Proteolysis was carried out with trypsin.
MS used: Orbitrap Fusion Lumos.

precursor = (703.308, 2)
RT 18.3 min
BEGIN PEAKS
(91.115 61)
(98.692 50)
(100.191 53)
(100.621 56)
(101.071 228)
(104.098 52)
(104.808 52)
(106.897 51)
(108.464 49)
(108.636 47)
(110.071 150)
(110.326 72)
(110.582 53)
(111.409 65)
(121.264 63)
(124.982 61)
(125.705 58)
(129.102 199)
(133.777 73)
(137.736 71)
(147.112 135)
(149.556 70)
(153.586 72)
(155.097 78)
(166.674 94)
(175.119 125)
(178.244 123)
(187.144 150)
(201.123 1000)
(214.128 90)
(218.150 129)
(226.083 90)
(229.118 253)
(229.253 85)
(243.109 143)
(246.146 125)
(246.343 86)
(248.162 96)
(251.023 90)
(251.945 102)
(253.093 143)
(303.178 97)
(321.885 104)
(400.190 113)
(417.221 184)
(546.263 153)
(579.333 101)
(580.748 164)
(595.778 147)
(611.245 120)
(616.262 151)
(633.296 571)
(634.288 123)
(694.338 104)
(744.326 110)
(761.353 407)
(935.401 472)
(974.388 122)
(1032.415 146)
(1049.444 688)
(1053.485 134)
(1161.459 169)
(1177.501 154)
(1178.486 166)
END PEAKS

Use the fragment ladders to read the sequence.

The precursor has m/z 703.308 and charge 2+, which gives a neutral mass of 1404.601 Da.

y series | from C-terminus | start H2O + H+ (19.018):
y1 175.119: +156.101 = R
y2 303.178: +128.059 = Q
y3 417.221: +114.043 = N
y4 546.263: +129.042 = E
y5 633.296: +87.033 = S
y6 761.353: +128.057 = Q
y(n) 935.401: +174.048 = perhaps S + S
y(n) 1049.444: +114.043 = N
y(n) 1177.501: +128.057 = Q
From the last y ion up to MH+: 228.11 = perhaps D + L/I, or E + V, or M + P (order unknown)

So far the sequence reads (228.11 Da)QN(174.048 Da)QSENQR, with masses in place of the unread parts.

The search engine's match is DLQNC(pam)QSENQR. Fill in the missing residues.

- DL: calculated 228.111, observed 228.11
- C(pam): calculated 174.046, observed 174.048
Its calculated mass is 1404.605 Da, and the precursor gives 1404.601.

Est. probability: 0.90
Fragment ions:
175.119	y1
303.178	y2
417.221	y3
546.263	y4
633.296	y5
761.353	y6
935.401	y7
1049.444	y8
1177.501	y9
229.118	b2
400.190	y3-NH3
744.326	y6-NH3
1032.415	y8-NH3
201.123	a2
243.109	int(QN)
101.071	Imm-Q